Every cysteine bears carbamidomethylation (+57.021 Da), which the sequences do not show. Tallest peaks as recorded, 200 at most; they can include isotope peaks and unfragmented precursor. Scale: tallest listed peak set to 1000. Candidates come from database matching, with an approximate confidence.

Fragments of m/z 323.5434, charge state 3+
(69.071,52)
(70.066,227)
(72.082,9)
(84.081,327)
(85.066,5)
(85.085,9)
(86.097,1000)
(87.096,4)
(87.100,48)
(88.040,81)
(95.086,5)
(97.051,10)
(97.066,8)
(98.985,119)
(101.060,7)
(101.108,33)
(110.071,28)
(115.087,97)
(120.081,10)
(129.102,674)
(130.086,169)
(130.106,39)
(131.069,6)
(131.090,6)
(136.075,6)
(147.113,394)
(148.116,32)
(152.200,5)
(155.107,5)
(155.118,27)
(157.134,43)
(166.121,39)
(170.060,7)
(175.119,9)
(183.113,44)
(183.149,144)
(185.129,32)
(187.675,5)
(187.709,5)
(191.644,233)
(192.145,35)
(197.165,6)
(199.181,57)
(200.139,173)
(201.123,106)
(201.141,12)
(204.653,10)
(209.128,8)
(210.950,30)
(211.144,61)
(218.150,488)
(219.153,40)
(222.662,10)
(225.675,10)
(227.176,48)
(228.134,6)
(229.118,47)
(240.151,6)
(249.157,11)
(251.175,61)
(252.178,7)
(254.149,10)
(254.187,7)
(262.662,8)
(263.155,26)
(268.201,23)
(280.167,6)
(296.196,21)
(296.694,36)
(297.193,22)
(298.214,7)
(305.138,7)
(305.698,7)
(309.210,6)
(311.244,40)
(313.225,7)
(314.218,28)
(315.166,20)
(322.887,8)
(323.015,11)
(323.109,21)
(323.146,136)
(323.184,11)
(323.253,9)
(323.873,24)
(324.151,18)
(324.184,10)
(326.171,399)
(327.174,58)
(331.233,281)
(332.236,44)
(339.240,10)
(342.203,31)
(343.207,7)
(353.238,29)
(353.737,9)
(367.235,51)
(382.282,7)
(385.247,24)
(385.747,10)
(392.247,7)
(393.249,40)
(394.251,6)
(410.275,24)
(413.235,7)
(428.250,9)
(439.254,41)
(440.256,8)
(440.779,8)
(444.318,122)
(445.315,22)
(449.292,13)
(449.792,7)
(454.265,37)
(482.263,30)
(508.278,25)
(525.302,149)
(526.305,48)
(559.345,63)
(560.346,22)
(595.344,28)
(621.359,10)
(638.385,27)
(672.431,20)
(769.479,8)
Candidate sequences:
* AKPIDLLAK	0.99
Precursor error: +1.8 ppm | Bonds covered: 8 of 8 | From protein: Splicing factor Cactin (CACTIN, Q8WUQ7) | Residues: 305-313 | Taxon: Homo sapiens | Order not shown by the fragments: none
Fragment annotation:
147.113 → y1 +K
218.150 → y2 +A
331.233 → y3 +L
166.121 → y3++
444.318 → y4 +L
222.662 → y4++
559.345 → y5 +D
672.431 → y6 +I
769.479 → y7 +P
385.247 → y7++
449.292 → y8++ +K
200.139 → b2 +AK
410.275 → b4 +PI
525.302 → b5 +D
263.155 → b5++
638.385 → b6 +L
129.102 → y1-H2O
130.086 → y1-NH3
201.123 → y2-NH3
313.225 → y3-H2O
440.779 → y8-NH3++
183.113 → b2-NH3
280.167 → b3-NH3
393.249 → b4-NH3
508.278 → b5-NH3
254.149 → b5-H2O++
621.359 → b6-NH3
367.235 → b7-H2O++
382.282 → a4
157.134 → internal LA-CO
183.149 → internal PI-CO
185.129 → internal LA
199.181 → internal LL-CO
211.144 → internal PI
227.176 → internal LL
229.118 → internal ID
298.214 → internal LLA
326.171 → internal PID
339.240 → internal KPI
342.203 → internal IDL
439.254 → internal PIDL
454.265 → internal KPID
70.066 → immonium P
84.081 → immonium K-NH3
86.097 → immonium L/I
88.040 → immonium D
101.108 → immonium K
85.085 → immonium K-NH3 M+1
87.100 → immonium L/I M+1
130.106 → y1-H2O M+1
131.090 → y1-NH3 M+1
148.116 → y1 M+1
201.141 → b2 M+1
219.153 → y2 M+1
327.174 → internal PID M+1
332.236 → y3 M+1
343.207 → internal IDL M+1
385.747 → y7++ M+1
394.251 → b4-NH3 M+1
440.256 → internal PIDL M+1
449.792 → y8++ M+1
526.305 → b5 M+1
560.346 → y5 M+1

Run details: This one is from Homo sapiens. Experimental condition: strain: HEK293T; material: cells. enzyme=trypsin. Fragmentation type: HCD.